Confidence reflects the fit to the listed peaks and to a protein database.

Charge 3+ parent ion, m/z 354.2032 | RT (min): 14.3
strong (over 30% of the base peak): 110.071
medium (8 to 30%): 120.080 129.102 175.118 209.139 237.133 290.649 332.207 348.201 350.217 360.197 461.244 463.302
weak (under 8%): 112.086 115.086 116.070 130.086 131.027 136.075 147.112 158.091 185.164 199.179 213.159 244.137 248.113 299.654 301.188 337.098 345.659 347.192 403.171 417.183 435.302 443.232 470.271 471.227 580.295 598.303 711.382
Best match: HVLIHTGQR (prob. 0.99)
Modifications: none
Calculated mass: 1059.5938 Da
Backbone bonds with an ion: 6 of 8
From protein: Zinc finger protein 770 (ZNF770, Q6IQ21)
Taxon: Homo sapiens
Neutral mass: 1059.588 Da
Stretches of unproven order: H1-V2, G7-Q8
Interpreted peaks: y1 +R at 175.118 | y3 +GQ at 360.197 | y4 +T at 461.244 | y5 +H at 598.303 | y5++ at 299.654 | y6 +I at 711.382 | b2 +HV at 237.133 | b3 +L at 350.217 | b4 +I at 463.302 | y1-NH3 at 158.091 | y4-H2O at 443.232 | y5-H2O at 580.295 | y5-H2O++ at 290.649 | y6-H2O++ at 347.192 | b3-H2O at 332.207 | a2 at 209.139 | a4 at 435.302 | parent-H2O+++ at 348.201 | int(VL-CO) at 185.164 | int(VL) at 213.159 | imm H at 110.071 | imm R-NH3 at 112.086

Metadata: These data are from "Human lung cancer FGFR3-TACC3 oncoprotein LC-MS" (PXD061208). Derived from Homo sapiens. The sample: strain: A549; material: cell lysate immunoprecipitate; extract: anti-FLAG immunoprecipitation. Proteins were cut into peptides with trypsin. MS2 spectra: HCD, acquired on Orbitrap Exploris 480.